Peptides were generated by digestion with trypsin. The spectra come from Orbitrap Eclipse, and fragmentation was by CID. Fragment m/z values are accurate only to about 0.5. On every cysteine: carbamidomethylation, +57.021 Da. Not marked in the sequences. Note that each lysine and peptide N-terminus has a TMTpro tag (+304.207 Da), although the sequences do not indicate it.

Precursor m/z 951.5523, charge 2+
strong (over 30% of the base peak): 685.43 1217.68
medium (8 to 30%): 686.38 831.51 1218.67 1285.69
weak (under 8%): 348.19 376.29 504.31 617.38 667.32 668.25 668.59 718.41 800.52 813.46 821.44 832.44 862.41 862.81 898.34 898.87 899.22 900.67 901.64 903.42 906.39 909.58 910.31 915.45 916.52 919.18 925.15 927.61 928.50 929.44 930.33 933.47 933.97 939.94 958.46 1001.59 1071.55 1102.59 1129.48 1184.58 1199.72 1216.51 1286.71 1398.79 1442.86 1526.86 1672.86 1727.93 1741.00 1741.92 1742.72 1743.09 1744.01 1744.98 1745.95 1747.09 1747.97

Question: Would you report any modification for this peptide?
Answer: None.

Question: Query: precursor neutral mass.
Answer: A neutral mass of 1901.090 Da follows from (m/z − 1.00728) × 2.

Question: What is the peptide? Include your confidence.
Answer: AQITLLGTDPGATALR [99%]

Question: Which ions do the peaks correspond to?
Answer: y7 at 685.43, y10 at 958.46, y11 at 1071.55, y12 at 1184.58, y13 at 1285.69, y14 at 1398.79, b1 at 376.29, b2 at 504.31, b3 at 617.38, b4 at 718.41, b5 at 831.51, b7 at 1001.59, b8 at 1102.59, b9 at 1217.68, b15 at 1727.93, y7-H2O at 667.32, b5-H2O at 813.46, b6-NH3 at 927.61, b9-H2O at 1199.72, a6 at 916.52, y7-H2O+i at 668.25, y7+i at 686.38, b5+i at 832.44, b9+i at 1218.67

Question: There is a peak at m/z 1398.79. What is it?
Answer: You are looking at y14 at m/z 1398.79, which corresponds to the last 14 residues (ITLLGTDPGATALR), charge 1+.